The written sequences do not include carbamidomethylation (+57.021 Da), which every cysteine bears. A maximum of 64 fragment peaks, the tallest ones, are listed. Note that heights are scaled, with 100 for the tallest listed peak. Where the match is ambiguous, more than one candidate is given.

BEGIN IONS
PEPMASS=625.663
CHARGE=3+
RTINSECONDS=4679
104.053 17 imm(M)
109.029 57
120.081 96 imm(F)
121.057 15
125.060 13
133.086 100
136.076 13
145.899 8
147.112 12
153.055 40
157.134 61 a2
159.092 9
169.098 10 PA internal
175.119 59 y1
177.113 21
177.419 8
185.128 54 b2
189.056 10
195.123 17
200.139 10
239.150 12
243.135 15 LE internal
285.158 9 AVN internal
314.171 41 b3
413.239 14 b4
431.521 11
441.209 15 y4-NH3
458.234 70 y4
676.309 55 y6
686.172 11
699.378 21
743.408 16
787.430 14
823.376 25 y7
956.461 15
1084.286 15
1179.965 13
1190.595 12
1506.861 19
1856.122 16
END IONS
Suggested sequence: ALEVIEAVNLFSMPADR (confidence 0.90)
Modifications: none; Theoretical neutral mass: 1873.9608 Da; Explained intensity: 52%; Bonds covered: 7 of 16; Source protein: 1-deoxy-D-xylulose 5-phosphate reductoisomerase (dxr, A0A0B7GUM0); Residues: 204-220; Precursor neutral mass: 1873.967 Da; Order not shown by the fragments: A1-L2, I5-L10, S12-M13, P14-D16

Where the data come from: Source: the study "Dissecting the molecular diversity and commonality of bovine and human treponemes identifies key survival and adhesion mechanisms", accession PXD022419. Experimental condition: material: cell pellet. Proteins were cut into peptides with trypsin. Measured on Q Exactive.